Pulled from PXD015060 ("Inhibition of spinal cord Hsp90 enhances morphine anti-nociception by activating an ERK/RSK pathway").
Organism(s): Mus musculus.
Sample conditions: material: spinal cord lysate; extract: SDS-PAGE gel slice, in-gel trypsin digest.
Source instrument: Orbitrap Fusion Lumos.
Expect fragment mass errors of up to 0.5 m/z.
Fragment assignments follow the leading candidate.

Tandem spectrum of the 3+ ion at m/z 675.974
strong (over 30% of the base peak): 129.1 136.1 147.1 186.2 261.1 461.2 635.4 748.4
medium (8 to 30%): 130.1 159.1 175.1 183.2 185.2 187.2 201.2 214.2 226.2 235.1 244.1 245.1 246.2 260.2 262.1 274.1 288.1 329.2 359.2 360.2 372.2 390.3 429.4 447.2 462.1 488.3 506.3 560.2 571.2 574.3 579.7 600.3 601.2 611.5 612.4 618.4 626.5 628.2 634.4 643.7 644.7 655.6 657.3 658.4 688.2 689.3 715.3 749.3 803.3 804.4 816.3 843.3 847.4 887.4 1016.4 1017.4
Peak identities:
mz,ion
175.1,y1
506.3,y9²⁺
360.2,b3
601.2,b5
887.4,b8
657.3,y6-NH3
488.3,y4 or b4
643.7,prec-H3PO4³⁺
Sequence: EETKLDNGQAVS[Phospho]VSSEPR
Certainty: low
Lower-ranked matches: EETKLDNGQAVSVS[Phospho]SEPR [very low]
The peaks do not settle the modification site.